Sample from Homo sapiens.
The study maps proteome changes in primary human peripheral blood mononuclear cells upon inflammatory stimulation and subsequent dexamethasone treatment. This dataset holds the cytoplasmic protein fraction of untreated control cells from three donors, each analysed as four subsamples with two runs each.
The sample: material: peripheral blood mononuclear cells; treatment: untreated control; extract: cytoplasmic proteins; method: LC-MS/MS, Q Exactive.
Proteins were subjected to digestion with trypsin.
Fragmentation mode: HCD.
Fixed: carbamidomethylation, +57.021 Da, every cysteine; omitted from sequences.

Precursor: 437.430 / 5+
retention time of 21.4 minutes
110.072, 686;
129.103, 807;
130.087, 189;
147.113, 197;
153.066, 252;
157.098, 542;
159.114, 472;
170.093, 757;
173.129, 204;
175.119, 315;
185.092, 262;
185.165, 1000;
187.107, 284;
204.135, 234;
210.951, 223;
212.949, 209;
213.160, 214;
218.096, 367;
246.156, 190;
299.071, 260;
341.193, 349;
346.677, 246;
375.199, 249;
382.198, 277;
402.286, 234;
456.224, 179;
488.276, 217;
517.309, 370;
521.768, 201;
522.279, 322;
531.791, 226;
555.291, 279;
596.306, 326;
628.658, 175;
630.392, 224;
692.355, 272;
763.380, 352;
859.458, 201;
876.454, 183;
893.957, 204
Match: VISPSEDRKQPSNN[Deamidated]LDRVK, toss-up, 60%; or VISPSEDRKQPSN[Deamidated]NLDRVK, long shot, 30%
Organism: Homo sapiens
Fragment assignments, assuming the first: {"185.17": "a2", "129.10": "y1-H2O", "517.31": "y4", "596.31": "y15^3", "522.28": "y9^2", "402.29": "y3", "630.39": "y5", "213.16": "b2", "893.96": "y15^2", "859.46": "y7", "147.11": "y1", "130.09": "y1-NH3", "628.66": "y16^3"}